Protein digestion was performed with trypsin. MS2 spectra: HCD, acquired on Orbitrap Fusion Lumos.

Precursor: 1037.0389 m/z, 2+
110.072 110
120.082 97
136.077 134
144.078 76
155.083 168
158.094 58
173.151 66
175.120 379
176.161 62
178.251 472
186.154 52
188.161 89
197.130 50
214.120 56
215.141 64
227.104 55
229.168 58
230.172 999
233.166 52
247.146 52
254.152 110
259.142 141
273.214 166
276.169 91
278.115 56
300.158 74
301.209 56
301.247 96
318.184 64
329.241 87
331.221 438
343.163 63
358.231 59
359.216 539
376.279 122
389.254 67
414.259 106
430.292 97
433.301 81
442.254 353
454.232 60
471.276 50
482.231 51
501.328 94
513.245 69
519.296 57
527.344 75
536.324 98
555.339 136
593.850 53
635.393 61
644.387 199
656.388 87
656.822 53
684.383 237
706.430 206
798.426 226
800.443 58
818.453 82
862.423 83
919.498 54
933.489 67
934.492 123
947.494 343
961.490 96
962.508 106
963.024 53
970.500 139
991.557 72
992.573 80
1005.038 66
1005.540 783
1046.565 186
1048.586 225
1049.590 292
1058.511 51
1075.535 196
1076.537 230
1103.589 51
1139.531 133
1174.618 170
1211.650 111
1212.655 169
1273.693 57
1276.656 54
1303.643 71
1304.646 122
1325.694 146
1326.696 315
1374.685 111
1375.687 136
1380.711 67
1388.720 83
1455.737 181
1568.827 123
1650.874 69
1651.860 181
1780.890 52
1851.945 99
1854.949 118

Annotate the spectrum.
y1 +R (175.120); y2 +T (276.169); y3 +I (389.254); y4 +F (536.324); y5 +V (635.393); y6 +A (706.430); y9 +GVE (991.557); y10 +G (1048.586); y11 +Y (1211.650); y12 +N (1325.694); b1 +(tmt)-E (359.216); b5 (862.423); b8 +YGG (1139.531); y1-NH3 (158.094); y2-NH3 (259.142); y4-NH3 (519.296); y7-NH3 (818.453); b2-CH4SO (442.254); b3-CH4SO (555.339); b4-CH4SO (684.383); b5-CH4SO (798.426); b6-CH4SO (961.490); b8-CH4SO (1075.535); b10-CH4SO (1303.643); b11-CH4SO (1374.685); b14-NH3 (1780.890); a1 (331.221); precursor-CH4SO^2 (1005.038); internal GGV (214.120); internal YGG (278.115); internal VEA (300.158); internal AVF (318.184); internal GGVE (343.163); immonium F (120.082); immonium Y (136.077); whole tag (230.172); y10+i (1049.590); b8-CH4SO+i (1076.537); b11-CH4SO+i (1375.687)

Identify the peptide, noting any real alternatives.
{"(tmt)-EM(ox)LENYGGVEAVFITR": "secure"}